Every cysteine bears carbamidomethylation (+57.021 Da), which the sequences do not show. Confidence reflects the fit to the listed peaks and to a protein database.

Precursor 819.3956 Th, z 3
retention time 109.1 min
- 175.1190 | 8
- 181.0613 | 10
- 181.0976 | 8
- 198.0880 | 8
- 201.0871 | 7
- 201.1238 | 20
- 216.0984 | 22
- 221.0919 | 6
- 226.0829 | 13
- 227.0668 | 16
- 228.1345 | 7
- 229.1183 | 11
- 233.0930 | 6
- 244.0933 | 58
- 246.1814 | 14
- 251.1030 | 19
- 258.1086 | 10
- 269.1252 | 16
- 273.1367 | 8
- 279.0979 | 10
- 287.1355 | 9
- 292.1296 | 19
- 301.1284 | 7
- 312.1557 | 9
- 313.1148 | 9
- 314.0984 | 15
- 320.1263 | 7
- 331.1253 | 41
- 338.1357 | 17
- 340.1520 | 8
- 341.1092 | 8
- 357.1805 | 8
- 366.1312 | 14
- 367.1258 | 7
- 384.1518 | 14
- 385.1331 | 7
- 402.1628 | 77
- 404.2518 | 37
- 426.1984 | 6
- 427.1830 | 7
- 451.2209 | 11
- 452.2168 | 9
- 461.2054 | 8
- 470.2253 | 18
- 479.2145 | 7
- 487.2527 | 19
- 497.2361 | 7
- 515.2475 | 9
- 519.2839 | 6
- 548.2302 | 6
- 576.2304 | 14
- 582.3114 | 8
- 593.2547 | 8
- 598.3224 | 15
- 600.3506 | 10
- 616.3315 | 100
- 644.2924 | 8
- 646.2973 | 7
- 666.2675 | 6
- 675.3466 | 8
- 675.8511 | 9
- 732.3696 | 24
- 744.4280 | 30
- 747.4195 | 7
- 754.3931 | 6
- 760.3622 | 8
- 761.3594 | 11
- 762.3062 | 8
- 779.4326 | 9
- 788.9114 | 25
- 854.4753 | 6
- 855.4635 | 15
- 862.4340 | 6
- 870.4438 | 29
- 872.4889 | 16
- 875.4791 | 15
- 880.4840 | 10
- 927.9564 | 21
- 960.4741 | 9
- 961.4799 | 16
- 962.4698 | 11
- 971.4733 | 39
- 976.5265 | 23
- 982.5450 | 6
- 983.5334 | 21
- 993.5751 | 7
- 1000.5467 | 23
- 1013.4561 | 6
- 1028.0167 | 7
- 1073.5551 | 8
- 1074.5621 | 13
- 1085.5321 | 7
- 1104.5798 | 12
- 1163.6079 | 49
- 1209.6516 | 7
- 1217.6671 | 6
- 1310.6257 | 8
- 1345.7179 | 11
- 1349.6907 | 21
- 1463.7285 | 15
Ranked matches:
1. ASQDISN(deam)YLNWYQQKPDGTVK (99%)
PTMs: deamidation on N7
Calculated mass: 2455.1656 Da
Precursor mass error: -0.2 ppm
Explained intensity: 67%
Cleavages seen: 16 of 20
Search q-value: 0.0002
Order not shown by the fragments: A1-Q3, G18-T19, V20-K21
Ion assignments:
- y2, 246.1814
- y4, 404.2518
- y5, 519.2839
- y6, 616.3315
- y7, 744.4280
- y8, 872.4889
- y9, 1000.5467
- y10, 1163.6079
- y10++, 582.3114
- y11, 1349.6907
- y11++, 675.3466
- y12, 1463.7285
- y12++, 732.3696
- y13++, 788.9114
- y14++, 870.4438
- y15++, 927.9564
- y16++, 971.4733
- y17++, 1028.0167
- y18++, 1085.5321
- b3, 287.1355
- b4, 402.1628
- b5, 515.2475
- y6-H2O, 598.3224
- y8-H2O, 854.4753
- y8-NH3, 855.4635
- y16-H2O++, 962.4698
- b3-H2O, 269.1252
- b4-H2O, 384.1518
- b4-NH3, 385.1331
- b5-H2O, 497.2361
- a5, 487.2527
- internal-SQ-H2O, 198.0880
- internal-IS, 201.1238
- internal-SQ, 216.0984
- internal-LN, 228.1345
- internal-DI, 229.1183
- internal-QD, 244.0933
- internal-N(deam)Y-CO, 251.1030
- internal-NW-CO, 273.1367
- internal-N(deam)Y, 279.0979
- internal-YQ, 292.1296
- internal-NW, 301.1284
- internal-SQD-H2O, 313.1148
- internal-SQD, 331.1253
- internal-QDI, 357.1805
- internal-SN(deam)Y, 366.1312
- internal-PDGTV, 470.2253
- internal-ISN(deam)Y, 479.2145
- y11++ isotope, 675.8511

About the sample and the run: Cleaved with trypsin. The peptide ions were fragmented by HCD; the mass spectrometer was Q Exactive HF.